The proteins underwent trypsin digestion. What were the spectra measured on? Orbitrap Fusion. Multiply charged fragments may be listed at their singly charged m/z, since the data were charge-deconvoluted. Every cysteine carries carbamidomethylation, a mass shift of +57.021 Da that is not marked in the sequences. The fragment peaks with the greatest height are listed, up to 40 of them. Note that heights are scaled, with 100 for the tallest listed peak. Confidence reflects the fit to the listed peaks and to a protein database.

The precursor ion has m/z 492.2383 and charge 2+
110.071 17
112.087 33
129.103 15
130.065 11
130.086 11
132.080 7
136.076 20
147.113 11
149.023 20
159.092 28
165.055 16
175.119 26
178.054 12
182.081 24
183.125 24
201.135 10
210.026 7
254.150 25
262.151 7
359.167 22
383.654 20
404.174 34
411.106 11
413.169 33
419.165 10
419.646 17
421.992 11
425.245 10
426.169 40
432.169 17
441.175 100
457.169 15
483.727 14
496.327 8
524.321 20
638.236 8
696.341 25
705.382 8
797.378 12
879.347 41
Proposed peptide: WTAEHSPR
How sure: firm
Chemical formula: C43H62N14O13
Theoretical neutral mass: 982.4621 Da
Bond coverage: 4 of 7
Measured neutral mass: 982.462 Da
Residues the ladder does not order: E4-P7
Fragment ions: immonium R-NH3 (112.087), immonium W (159.092), y_1 (175.119), y_6 (696.341), b_3 (359.167), immonium H (110.071), parent-NH3^2 (483.727), y_7 (797.378)